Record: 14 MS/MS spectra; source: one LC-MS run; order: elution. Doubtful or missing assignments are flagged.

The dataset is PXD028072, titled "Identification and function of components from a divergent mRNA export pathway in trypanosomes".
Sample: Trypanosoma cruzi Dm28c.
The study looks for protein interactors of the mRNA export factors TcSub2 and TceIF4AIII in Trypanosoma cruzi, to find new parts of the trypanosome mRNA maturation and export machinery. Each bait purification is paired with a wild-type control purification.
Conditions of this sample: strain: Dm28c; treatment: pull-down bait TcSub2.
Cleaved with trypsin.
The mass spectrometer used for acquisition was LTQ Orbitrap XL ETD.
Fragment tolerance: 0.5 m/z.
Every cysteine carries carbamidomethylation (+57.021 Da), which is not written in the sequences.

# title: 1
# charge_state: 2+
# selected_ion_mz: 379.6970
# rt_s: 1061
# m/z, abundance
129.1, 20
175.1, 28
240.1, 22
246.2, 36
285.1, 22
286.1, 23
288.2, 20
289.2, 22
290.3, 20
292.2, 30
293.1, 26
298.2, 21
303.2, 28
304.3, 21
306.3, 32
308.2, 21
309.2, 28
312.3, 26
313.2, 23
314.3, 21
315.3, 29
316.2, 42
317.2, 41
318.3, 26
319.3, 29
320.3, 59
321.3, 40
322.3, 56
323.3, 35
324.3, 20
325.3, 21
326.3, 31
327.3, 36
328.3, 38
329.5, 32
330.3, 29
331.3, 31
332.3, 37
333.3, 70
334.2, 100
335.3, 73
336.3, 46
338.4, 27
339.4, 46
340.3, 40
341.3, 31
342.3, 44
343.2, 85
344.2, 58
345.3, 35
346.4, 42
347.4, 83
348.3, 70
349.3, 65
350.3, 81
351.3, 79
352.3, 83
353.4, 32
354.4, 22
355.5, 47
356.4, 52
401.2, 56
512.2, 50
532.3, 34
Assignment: no reliable match

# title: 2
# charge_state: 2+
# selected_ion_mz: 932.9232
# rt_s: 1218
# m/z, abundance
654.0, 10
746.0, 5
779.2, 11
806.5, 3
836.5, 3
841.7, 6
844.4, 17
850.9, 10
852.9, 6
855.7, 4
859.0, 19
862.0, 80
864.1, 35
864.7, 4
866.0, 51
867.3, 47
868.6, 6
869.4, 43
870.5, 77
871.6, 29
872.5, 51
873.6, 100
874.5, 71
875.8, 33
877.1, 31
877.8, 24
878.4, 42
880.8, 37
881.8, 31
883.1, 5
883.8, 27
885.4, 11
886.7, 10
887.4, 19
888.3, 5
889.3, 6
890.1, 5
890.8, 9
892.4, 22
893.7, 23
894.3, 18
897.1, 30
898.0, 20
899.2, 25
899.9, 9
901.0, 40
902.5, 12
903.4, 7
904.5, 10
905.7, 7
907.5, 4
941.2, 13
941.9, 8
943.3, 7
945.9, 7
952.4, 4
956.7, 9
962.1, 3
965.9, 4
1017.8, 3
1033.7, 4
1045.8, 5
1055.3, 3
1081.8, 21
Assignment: no confident match

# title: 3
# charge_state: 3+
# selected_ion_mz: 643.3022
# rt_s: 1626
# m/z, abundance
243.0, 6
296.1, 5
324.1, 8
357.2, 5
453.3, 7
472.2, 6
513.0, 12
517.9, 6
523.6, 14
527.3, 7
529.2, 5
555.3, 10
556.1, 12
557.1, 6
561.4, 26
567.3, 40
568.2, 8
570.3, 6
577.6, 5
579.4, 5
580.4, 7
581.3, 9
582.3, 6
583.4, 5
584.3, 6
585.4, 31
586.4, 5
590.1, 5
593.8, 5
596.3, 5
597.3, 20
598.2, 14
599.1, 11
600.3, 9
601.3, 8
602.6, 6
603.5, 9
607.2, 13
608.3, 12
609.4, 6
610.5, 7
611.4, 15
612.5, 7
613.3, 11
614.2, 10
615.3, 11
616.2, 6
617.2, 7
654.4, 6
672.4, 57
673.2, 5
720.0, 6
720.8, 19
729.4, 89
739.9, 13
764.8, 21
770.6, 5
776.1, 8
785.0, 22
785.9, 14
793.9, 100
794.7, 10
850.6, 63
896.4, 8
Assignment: EVIENSSPEMQESHRR (prob. 0.90)
Assigned peaks:
793.9	y13^2
729.4	y12^2
850.6	y14^2
672.4	b6 or y11^2
567.3	y14^3 or b5-H2O
785.0	y13-H2O^2
555.3	y4
324.1	b3-H2O
453.3	b4-H2O
654.4	b6-H2O

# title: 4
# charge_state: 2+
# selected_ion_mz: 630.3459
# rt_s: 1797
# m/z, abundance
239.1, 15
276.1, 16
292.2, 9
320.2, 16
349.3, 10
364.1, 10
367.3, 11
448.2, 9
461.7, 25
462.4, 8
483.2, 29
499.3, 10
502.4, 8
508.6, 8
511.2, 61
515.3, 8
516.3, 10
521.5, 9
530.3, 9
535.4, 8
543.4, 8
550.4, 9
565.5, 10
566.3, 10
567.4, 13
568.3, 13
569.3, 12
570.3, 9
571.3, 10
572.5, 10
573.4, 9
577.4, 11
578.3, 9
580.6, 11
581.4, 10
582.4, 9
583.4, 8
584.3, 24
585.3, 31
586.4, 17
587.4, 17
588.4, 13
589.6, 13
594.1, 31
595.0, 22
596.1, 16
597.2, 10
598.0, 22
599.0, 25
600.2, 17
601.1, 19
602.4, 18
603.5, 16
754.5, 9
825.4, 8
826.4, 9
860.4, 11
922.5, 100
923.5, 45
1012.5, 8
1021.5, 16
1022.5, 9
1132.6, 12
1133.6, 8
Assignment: HTVPPQTNPLR (prob. 0.95)
Assigned peaks:
922.5	y8
511.2	y9^2
923.5	y8 M+1
461.7	y8^2
320.2	b3-H2O
1021.5	y9
239.1	b2
367.3	y3-H2O
499.3	y4
1022.5	y9 M+1
825.4	y7
515.3	b5-NH3
502.4	y9-H2O^2
543.4	b10^2

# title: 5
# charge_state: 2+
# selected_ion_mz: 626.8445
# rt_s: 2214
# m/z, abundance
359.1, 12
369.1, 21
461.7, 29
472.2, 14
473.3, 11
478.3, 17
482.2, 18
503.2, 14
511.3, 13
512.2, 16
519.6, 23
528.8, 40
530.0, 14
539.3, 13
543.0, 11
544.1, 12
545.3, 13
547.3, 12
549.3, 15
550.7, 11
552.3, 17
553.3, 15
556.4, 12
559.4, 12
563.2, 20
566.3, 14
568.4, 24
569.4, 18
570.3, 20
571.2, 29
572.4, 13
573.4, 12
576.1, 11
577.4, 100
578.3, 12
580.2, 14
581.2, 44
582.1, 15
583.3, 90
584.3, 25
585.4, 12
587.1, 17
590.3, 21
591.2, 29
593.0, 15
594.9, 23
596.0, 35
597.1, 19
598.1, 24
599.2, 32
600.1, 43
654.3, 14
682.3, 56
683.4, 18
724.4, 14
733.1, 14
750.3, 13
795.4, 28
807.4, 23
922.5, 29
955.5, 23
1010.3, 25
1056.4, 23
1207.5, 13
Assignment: VPTCIVTIHGR (prob. 0.99)
Assigned peaks:
577.4	y10^2
583.3	y5
682.3	y6
528.8	y9^2
571.2	b5
795.4	y7
584.3	y5 M+1
955.5	y8
1056.4	y9
369.1	y3
683.4	y6 M+1
482.2	y4
478.3	y8^2
572.4	b5 M+1

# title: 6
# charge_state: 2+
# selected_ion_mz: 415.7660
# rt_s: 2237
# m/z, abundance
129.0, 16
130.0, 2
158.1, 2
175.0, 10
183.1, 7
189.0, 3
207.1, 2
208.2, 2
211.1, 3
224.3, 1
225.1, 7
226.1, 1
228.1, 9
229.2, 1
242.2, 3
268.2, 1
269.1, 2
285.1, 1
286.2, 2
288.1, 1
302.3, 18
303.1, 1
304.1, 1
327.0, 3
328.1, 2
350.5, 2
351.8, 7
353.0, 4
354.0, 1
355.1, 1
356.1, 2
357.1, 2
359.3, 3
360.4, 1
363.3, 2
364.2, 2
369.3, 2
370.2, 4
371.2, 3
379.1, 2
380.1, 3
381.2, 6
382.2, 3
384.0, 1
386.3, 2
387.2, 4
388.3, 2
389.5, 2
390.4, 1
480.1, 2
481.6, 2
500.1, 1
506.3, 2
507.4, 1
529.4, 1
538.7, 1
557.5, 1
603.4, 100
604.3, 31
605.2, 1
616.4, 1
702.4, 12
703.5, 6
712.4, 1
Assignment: KVPFALR (prob. 0.95)
Assigned peaks:
603.4	y5
604.3	y5 M+1
302.3	y5^2
702.4	y6
175.0	y1
228.1	b2
351.8	y6^2
703.5	y6 M+1
359.3	y3
211.1	b2-NH3
506.3	y4
158.1	y1-NH3

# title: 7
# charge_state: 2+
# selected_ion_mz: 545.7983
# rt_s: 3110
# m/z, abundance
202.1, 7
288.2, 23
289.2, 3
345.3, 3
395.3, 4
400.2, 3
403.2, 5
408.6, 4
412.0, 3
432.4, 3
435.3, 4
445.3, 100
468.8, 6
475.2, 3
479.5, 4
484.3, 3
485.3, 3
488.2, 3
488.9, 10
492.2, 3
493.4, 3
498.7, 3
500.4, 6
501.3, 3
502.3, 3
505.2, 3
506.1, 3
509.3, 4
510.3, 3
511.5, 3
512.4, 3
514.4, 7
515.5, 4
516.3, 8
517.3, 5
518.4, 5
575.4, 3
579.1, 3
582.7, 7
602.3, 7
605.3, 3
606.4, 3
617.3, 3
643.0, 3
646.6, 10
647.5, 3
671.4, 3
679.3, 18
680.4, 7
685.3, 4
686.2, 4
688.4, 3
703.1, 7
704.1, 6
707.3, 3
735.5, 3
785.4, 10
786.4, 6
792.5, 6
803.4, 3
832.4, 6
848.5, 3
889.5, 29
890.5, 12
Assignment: NSPIYLDLR (prob. 0.99)
Assigned peaks:
445.3	y7^2
889.5	y7
288.2	y2
679.3	y5
890.5	y7 M+1
785.4	b7-H2O
488.9	y8^2
516.3	y4
202.1	b2
680.4	y5 M+1
786.4	b7-H2O M+1
792.5	y6
403.2	y3
688.4	b6
575.4	b5
671.4	b6-NH3
803.4	b7

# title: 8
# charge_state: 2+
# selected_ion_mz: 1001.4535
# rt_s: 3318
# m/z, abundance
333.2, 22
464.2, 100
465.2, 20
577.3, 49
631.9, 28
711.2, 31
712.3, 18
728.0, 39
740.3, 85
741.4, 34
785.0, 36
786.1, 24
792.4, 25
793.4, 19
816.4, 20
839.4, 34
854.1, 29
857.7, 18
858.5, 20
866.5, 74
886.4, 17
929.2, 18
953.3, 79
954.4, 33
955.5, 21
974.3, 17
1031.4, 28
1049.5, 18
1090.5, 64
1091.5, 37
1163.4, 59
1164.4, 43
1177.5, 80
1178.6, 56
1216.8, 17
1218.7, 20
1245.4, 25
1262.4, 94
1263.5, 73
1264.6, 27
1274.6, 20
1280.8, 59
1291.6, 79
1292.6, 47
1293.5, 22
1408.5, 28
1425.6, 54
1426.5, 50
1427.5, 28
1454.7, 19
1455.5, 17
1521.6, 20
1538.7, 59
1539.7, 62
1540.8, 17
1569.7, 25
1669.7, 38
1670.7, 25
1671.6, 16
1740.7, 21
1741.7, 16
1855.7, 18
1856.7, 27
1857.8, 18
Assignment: no peptide assigned

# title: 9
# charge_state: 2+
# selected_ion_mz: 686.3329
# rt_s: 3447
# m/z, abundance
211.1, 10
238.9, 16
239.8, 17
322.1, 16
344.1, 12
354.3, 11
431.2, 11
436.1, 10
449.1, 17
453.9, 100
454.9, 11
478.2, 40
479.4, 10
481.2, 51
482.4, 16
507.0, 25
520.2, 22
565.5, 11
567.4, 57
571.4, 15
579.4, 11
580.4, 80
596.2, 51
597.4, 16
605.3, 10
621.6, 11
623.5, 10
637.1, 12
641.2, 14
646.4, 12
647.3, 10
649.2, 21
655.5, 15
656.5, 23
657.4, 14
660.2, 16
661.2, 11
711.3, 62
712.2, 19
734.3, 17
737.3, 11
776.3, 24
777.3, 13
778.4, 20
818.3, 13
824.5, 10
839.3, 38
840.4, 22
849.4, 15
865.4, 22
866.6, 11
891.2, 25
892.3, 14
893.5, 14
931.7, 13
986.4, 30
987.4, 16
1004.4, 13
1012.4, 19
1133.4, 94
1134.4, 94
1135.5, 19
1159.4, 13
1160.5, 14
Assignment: no peptide assigned

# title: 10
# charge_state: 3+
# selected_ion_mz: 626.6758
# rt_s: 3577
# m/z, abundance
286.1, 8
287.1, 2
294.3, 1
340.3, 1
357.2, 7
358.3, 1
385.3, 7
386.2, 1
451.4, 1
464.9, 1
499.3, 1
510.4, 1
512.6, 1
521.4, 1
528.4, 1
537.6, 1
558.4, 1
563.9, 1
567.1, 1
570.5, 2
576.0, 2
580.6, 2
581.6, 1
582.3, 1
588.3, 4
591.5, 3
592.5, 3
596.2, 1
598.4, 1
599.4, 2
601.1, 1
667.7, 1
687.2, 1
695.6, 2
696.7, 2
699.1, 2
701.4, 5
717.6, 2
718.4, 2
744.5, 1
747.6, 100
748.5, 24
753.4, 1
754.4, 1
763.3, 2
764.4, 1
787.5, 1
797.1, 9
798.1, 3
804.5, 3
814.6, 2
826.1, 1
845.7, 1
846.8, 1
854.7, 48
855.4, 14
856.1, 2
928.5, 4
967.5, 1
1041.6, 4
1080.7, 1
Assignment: GLDVPNVAHVIQYDLPK (prob. 0.95)
Assigned peaks:
747.6	y13^2
854.7	y15^2
797.1	y14^2
286.1	b3
385.3	b4
386.2	b4 M+1

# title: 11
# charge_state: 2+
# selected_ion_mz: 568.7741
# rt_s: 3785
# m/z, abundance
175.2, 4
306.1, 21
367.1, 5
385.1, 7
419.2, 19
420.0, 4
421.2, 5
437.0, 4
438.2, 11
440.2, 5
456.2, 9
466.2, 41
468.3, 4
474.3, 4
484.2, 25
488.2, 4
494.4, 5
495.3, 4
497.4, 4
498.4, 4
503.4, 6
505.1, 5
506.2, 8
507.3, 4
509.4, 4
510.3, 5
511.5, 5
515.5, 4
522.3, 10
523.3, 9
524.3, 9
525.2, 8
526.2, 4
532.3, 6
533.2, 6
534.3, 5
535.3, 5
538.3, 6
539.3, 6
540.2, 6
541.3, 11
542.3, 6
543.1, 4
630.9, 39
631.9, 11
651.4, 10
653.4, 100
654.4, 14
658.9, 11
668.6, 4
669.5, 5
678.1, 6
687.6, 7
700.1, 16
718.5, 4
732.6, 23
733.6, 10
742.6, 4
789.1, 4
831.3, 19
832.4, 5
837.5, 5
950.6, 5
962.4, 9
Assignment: [Gln->pyro-Glu]-QGDTVSFIMR (prob. 0.65)
Assigned peaks:
653.4	y5
466.2	b5-H2O
484.2	b5
306.1	y2
419.2	y3
831.3	b8
654.4	y5 M+1
962.4	b9
456.2	a5
385.1	b4
367.1	b4-H2O
832.4	b8 M+1
175.2	y1

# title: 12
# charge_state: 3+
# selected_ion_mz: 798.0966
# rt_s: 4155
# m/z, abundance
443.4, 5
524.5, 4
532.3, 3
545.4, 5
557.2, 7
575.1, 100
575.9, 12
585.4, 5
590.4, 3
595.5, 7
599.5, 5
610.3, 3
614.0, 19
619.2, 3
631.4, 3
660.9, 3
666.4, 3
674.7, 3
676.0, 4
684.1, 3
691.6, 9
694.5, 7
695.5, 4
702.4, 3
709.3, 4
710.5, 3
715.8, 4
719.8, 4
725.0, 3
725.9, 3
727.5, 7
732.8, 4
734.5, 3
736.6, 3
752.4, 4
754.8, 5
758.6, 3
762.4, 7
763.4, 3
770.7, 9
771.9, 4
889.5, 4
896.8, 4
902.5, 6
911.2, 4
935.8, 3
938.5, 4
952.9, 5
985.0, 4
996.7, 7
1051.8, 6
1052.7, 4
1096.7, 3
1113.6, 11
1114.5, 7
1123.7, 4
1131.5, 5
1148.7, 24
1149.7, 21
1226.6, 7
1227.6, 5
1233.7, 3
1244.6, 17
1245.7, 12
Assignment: ISLEAQDSEGTLPPGQWPLLLK (prob. 0.90)
Assigned peaks:
575.1	y10^2
1148.7	y10
1149.7	y10 M+1
614.0	b12-H2O^2
1244.6	b12
1245.7	b12 M+1
1113.6	b11-H2O
1114.5	b11-H2O M+1
1051.8	y9
443.4	b4
1052.7	y9 M+1
631.4	y11^2
1096.7	y20^2

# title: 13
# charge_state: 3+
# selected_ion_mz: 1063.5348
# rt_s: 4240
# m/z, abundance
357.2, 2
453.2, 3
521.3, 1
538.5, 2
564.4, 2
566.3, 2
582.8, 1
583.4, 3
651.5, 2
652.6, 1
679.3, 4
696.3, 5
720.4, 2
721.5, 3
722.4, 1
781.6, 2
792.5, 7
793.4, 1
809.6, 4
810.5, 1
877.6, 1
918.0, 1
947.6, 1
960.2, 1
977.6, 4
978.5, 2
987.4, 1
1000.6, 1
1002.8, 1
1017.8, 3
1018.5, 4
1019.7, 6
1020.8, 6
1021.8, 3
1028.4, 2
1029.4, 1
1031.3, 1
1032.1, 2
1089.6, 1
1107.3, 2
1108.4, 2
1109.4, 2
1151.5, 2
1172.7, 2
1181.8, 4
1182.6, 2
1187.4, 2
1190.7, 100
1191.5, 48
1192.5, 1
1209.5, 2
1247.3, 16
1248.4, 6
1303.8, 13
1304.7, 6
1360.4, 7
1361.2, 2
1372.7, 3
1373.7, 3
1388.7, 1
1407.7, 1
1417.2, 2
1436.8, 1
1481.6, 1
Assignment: LNEIILLPELSPVTNFADACCKEDLEGK (prob. 0.90)
Assigned peaks:
1190.7	y21^2
1247.3	y22^2
1303.8	y23^2
792.5	b7-NH3
1360.4	y24^2
696.3	b6
679.3	b6-NH3
809.6	b7
1018.5	b9-NH3
1181.8	y21-H2O^2
977.6	y17^2
583.4	b5
453.2	b4-NH3
781.6	a7
810.5	b7 M+1
793.4	b7-NH3 M+1

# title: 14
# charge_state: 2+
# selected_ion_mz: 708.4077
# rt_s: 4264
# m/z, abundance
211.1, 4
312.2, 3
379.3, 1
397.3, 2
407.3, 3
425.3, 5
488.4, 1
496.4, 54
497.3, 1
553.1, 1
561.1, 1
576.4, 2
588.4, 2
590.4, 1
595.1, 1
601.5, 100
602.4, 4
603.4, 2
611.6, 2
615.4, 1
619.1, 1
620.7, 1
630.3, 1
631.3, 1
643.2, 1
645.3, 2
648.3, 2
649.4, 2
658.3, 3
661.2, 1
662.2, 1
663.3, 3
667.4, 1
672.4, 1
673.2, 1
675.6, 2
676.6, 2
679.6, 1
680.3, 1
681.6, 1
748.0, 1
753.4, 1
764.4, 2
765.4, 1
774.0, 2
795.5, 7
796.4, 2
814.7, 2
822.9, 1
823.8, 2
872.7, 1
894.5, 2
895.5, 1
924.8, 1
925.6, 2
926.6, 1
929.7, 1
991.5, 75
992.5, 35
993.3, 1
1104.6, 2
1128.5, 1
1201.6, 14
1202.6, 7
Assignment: TLPIPVFCSILR (prob. 0.99)
Assigned peaks:
601.5	y10^2
991.5	y8
496.4	y8^2
992.5	y8 M+1
1201.6	y10
795.5	y6
1202.6	y10 M+1
425.3	b4
312.2	b3
407.3	b4-H2O
796.4	y6 M+1